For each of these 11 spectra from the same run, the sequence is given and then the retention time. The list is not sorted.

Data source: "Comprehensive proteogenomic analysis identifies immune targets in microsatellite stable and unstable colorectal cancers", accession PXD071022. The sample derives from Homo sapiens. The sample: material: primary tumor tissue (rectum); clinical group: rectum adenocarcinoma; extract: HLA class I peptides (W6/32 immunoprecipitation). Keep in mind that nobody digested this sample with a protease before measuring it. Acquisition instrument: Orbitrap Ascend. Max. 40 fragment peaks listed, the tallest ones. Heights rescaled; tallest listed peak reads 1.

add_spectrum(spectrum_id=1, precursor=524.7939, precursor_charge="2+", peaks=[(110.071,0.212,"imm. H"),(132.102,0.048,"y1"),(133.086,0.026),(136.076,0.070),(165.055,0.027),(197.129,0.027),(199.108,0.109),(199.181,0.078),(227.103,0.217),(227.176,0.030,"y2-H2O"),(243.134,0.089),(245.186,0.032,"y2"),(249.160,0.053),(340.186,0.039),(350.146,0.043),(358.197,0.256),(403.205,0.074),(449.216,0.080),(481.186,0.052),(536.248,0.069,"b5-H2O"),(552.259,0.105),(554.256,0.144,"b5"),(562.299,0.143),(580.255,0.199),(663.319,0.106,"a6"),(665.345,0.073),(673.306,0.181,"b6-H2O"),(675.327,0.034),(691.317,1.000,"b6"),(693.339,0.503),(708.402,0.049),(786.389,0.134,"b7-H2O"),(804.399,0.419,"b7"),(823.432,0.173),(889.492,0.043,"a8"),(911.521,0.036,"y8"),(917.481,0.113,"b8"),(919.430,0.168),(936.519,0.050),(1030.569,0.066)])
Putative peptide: HTDSLHLLI
Confidence: 99%
RT (min): 82.5

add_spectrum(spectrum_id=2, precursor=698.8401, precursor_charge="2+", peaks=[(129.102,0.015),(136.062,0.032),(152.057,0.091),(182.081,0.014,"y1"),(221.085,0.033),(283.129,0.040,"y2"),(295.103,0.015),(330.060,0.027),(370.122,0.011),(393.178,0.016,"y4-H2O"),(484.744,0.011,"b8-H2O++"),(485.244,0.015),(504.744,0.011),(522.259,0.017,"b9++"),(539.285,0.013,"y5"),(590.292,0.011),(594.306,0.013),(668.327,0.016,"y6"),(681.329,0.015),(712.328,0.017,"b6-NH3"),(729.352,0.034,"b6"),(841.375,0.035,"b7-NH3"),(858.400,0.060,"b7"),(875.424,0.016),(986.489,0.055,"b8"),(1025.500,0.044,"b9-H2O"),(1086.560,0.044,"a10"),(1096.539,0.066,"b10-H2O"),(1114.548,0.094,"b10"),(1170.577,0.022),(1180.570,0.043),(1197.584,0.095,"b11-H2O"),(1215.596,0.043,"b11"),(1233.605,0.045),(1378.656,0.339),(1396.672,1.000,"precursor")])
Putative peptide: QSERVEEKGATY
Confidence: 99%
RT (min): 23.5

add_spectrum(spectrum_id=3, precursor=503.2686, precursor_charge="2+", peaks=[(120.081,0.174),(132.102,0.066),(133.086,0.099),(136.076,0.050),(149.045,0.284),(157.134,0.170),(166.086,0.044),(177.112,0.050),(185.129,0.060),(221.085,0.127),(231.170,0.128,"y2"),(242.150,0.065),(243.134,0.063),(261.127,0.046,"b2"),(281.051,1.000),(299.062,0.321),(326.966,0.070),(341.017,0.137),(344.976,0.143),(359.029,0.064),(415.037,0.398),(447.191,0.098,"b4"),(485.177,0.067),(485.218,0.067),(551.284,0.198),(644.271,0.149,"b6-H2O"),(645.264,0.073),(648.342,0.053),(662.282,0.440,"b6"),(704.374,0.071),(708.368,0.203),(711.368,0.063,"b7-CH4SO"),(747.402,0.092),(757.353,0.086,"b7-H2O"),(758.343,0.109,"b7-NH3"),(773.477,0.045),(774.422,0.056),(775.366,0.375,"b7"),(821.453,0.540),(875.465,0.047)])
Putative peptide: IM[Oxidation]DATNILV
Confidence: 99%
RT (min): 77.9

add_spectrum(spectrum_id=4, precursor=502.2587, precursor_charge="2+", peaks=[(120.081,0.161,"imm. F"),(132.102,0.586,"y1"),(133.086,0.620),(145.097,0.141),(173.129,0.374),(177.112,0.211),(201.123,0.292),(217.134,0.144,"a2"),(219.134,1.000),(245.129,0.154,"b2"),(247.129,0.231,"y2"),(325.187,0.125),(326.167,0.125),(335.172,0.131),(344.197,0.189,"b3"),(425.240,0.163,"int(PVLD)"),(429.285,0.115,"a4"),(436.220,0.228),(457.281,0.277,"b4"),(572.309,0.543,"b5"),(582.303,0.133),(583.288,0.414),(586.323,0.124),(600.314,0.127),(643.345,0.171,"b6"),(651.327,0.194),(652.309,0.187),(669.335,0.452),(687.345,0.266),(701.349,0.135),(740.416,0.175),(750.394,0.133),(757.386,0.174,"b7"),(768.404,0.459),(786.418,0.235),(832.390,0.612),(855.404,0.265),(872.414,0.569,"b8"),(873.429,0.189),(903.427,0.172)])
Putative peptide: FPVLDANDL
Confidence: 98%
RT (min): 102.7

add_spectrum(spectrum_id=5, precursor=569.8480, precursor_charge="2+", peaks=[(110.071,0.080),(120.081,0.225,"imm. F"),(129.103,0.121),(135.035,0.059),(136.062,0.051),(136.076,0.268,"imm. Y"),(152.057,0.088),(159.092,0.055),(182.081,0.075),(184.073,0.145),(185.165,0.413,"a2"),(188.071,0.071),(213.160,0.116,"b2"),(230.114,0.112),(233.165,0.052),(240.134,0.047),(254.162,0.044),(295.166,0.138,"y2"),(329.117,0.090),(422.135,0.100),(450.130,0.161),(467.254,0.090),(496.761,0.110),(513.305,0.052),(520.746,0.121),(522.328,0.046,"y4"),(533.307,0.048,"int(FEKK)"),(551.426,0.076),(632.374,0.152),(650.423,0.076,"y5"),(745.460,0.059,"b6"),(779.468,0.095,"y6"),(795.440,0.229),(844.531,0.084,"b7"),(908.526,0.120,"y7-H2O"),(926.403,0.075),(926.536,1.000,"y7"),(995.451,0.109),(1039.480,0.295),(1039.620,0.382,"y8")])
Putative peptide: VLFEKKVYL
Confidence: 99%
RT (min): 74.0

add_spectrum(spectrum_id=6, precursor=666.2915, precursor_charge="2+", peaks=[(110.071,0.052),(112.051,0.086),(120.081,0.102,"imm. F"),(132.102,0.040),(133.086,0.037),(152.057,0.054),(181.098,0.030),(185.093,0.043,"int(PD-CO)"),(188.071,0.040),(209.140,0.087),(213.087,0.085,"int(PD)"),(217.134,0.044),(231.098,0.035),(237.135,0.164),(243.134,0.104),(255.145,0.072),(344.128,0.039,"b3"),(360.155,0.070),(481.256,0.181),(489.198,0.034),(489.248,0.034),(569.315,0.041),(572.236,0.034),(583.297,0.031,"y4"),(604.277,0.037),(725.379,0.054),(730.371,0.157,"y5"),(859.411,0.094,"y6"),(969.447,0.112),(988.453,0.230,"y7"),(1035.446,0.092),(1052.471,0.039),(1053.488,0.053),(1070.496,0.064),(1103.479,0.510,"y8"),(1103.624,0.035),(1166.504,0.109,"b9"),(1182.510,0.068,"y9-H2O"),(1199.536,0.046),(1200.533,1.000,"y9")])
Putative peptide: MPDEEFRFNF
Confidence: 99%
RT (min): 105.7

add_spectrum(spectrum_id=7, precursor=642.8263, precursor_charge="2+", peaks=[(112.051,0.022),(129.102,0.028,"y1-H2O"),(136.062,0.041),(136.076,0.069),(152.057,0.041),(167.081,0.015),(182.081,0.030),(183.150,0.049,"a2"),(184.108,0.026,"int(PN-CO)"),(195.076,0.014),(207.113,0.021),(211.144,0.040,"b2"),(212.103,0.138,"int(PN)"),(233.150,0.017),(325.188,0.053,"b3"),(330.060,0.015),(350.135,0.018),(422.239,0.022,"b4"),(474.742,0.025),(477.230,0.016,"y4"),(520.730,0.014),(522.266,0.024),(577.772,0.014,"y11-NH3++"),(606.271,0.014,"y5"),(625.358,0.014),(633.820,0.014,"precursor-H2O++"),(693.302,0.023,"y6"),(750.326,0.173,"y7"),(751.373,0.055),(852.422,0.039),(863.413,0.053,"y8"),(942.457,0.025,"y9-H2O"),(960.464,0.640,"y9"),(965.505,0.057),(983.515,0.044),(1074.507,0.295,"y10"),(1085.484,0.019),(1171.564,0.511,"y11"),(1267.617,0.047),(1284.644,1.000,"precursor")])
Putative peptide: IPNPIGSENSEK
Confidence: 99%
RT (min): 45.0

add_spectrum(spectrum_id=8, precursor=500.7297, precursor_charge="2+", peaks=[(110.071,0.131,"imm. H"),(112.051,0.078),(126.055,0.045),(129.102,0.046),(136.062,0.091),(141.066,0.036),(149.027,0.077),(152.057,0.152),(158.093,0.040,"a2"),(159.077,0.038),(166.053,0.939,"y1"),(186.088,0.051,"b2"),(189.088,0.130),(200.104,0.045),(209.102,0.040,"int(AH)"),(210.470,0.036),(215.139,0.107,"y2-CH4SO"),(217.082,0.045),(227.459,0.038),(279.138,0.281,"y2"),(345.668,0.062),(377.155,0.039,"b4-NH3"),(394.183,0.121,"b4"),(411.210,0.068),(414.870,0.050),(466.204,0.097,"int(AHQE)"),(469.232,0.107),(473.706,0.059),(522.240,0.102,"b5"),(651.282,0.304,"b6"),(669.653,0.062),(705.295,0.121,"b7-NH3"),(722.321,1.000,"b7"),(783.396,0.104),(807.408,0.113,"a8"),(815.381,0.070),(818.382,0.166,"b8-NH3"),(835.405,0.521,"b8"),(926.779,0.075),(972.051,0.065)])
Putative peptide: NAAHQEALM[Oxidation]
Confidence: 99%
RT (min): 17.5

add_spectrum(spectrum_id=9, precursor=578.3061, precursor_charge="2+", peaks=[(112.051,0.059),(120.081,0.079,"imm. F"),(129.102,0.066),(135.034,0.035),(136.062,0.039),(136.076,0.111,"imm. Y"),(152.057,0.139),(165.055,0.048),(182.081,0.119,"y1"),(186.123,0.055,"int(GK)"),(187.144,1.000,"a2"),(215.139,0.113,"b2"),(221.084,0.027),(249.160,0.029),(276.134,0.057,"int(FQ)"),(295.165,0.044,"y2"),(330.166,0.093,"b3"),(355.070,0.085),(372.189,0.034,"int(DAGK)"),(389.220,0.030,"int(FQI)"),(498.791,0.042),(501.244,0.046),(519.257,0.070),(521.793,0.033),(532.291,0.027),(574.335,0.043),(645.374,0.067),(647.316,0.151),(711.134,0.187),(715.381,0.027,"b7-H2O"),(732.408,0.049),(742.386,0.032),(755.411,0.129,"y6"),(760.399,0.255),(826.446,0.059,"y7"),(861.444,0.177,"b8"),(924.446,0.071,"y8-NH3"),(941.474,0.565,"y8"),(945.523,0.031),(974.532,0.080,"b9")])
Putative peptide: TLDAGKFQIY
Confidence: 99%
RT (min): 81.7

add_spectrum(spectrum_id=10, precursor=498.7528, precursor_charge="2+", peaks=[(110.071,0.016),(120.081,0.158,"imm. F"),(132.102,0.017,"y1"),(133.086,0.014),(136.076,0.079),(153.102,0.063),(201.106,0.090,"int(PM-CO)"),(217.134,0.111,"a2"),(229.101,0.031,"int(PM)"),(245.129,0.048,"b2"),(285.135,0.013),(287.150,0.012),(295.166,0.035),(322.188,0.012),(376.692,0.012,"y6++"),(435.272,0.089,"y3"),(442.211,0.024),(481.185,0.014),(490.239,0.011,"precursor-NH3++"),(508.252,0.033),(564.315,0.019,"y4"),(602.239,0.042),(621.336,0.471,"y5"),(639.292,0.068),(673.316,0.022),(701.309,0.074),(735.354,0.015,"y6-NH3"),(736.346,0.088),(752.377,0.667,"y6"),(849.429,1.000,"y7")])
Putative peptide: FPMGEFRL
Confidence: 99%
RT (min): 102.8

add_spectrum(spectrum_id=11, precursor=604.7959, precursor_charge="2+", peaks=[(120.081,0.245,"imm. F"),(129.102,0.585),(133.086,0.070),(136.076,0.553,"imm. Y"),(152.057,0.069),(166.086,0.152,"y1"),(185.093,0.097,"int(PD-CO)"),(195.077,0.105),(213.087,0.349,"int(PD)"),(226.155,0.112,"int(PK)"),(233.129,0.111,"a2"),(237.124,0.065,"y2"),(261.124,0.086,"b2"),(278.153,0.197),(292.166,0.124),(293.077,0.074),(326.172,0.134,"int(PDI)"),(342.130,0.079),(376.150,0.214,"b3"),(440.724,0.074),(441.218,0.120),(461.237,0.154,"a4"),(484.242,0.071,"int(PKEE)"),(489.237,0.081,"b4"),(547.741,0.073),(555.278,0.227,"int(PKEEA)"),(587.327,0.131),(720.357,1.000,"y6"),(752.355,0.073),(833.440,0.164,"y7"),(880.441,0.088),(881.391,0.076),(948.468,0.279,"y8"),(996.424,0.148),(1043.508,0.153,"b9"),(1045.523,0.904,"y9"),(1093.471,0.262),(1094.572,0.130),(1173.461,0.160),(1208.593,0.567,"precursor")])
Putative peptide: YPDIPKEEAF
Confidence: 99%
RT (min): 75.3